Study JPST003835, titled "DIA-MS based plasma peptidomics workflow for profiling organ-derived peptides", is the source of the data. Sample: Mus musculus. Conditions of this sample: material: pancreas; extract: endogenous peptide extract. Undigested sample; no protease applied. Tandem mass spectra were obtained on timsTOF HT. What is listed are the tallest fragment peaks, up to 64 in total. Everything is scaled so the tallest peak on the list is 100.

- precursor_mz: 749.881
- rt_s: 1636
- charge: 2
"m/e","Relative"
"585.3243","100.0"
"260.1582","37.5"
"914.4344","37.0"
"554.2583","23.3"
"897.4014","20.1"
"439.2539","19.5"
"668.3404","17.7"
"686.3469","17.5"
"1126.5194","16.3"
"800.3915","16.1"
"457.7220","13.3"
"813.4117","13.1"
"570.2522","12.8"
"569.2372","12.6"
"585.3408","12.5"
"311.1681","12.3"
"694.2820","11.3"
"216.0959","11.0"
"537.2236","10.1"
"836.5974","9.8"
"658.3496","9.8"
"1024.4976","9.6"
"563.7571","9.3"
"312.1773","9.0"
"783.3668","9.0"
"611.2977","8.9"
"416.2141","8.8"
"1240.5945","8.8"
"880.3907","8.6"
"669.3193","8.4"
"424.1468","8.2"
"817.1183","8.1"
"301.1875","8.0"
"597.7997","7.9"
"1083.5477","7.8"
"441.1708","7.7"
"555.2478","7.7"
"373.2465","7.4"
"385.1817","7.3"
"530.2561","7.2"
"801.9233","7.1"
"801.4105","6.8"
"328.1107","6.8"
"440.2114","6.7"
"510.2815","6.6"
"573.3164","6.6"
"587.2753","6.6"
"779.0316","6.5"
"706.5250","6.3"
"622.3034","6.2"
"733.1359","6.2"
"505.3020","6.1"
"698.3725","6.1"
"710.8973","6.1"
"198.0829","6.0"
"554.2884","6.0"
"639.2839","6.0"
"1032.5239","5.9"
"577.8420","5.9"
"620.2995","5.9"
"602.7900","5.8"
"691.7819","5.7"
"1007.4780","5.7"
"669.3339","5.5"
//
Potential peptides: {"NTLSNGVNNPDLLQ": "99%"}
Share of listed intensity explained: 57%; Bond coverage: 9 of 13; Protein: Anionic trypsin-2 (Prss2, P07146); Location: 146-159; Organism: Mus musculus; Precursor neutral mass: 1497.747 Da; Residues the ladder does not order: N1-T2, L3-S4, P10-D11, L13-Q14
Fragment assignments: 585.3243 (y5) | 260.1582 (y2) | 914.4344 (b9) | 897.4014 (b9-NH3) | 439.2539 (internal PDLL) | 668.3404 (b7-H2O) | 686.3469 (b7) | 1126.5194 (b11) | 800.3915 (b8) | 813.4117 (y7) | 570.2522 (b6-NH3) | 311.1681 (b3-H2O) | 216.0959 (b2) | 658.3496 (a7) | 783.3668 (b8-NH3) | 416.2141 (b4) | 669.3193 (b7-NH3) | 301.1875 (a3) | 1083.5477 (y10) | 441.1708 (internal NNPD) | 373.2465 (y3) | 385.1817 (internal NGVN) | 530.2561 (b5) | 440.2114 (internal NPDL) | 587.2753 (b6)